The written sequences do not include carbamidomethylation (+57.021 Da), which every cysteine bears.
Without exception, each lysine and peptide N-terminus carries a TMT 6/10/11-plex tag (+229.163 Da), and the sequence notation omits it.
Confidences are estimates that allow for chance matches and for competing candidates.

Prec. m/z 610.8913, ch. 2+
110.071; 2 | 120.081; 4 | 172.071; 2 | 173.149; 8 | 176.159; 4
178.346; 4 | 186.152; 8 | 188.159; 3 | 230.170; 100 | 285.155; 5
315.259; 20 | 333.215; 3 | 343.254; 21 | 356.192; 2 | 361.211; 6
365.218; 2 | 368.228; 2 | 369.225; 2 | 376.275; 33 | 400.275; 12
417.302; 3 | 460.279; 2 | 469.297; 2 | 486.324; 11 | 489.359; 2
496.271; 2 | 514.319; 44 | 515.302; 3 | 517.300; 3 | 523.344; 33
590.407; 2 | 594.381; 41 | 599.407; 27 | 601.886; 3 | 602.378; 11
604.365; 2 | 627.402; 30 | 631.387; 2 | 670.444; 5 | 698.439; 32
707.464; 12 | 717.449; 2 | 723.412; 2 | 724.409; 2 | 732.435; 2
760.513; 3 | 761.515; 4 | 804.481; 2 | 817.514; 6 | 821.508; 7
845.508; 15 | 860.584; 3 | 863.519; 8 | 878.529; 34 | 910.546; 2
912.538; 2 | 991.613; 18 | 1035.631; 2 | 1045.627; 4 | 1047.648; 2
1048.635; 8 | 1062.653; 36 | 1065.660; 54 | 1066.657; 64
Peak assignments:
* 376.28 = y1 +K
* 523.34 = y2 +F
* 594.38 = y3 +A
* 707.46 = y4 +I
* 821.51 = y5 +N
* 878.53 = y6 +G
* 343.25 = b1 +L
* 400.28 = b2 +G
* 514.32 = b3 +N
* 627.40 = b4 +I
* 698.44 = b5 +A
* 845.51 = b6 +F
* 804.48 = y5-NH3
* 315.26 = a1
* 486.32 = a3
* 599.41 = a4
* 670.44 = a5
* 817.51 = a6
* 601.89 = parent-H2O 2+
* 602.38 = parent-NH3 2+
* 172.07 = internal-GN
* 285.16 = internal-GNI
* 356.19 = internal-GNIA
* 120.08 = imm F
* 230.17 = intact tag
Candidate: LGNIAFK (0.99)
Molecular formula: C52[13C]8H99N11[15N]2O13
Theoretical neutral mass: 1219.7694 Da
Precursor error: -1.1 ppm
Intensity explained: 64%
Bonds covered: 6 of 6
Source protein: Myosin-9 (Myh9, Q8VDD5)
Position in protein: 349-355
Organism: Mus musculus
Measured neutral mass: 1219.768 Da
Termini: one end was not made by the enzyme
Stretches of unproven order: none

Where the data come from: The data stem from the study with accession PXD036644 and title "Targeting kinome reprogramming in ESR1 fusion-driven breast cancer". Organisms in this study: Homo sapiens and Mus musculus. The sample: material: patient-derived xenograft tumor; clinical group: ER-positive breast cancer; fraction: 05. Proteolytic enzyme: trypsin. Acquired on LTQ Orbitrap with HCD.